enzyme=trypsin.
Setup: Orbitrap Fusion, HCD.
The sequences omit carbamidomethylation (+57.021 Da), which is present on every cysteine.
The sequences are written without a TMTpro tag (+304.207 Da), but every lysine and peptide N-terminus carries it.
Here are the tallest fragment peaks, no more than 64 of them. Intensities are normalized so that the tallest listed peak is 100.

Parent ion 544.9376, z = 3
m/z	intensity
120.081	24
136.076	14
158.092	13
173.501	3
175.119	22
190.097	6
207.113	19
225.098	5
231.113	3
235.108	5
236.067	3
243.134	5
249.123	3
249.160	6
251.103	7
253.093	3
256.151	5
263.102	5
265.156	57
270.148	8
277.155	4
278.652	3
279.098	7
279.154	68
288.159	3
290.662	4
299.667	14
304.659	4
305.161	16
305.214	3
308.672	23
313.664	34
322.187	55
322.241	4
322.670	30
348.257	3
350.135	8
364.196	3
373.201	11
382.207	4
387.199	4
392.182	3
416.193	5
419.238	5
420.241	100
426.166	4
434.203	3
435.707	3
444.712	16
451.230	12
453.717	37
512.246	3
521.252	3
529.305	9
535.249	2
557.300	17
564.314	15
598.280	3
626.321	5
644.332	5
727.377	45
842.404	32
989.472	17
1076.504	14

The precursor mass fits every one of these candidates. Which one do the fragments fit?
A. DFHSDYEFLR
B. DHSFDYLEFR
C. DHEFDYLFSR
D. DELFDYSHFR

DHSFDYLEFR, option B. The matched b and y ions number 8 for A, 16 for B, 5 for C and 3 for D.

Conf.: 99%
Fragment assignments:
- y1+, 175.119
- y2+, 322.187
- y3+, 451.230
- y4+, 564.314
- y5+, 727.377
- y5++, 364.196
- y6+, 842.404
- y7+, 989.472
- y8+, 1076.504
- b1+, 420.241
- b2+, 557.300
- b2++, 279.154
- b3+, 644.332
- b3++, 322.670
- b5++, 453.717
- b6++, 535.249
- y1-NH3+, 158.092
- y2-NH3+, 305.161
- y3-NH3+, 434.203
- y9-H2O++, 598.280
- b2-H2O++, 270.148
- b3-H2O+, 626.321
- b3-H2O++, 313.664
- b4-H2O++, 387.199
- b5-H2O++, 444.712
- a2+, 529.305
- internal SF-CO, 207.113
- internal HS, 225.098
- internal SF, 235.108
- internal LE, 243.134
- internal YL-CO, 249.160
- internal DY-CO, 251.103
- internal FD, 263.102
- internal YL, 277.155
- internal DY, 279.098
- internal SFD, 350.135
- internal DYL, 392.182
- internal FDY, 426.166
- Imm-F, 120.081
- Imm-Y, 136.076
- tag ion, 305.214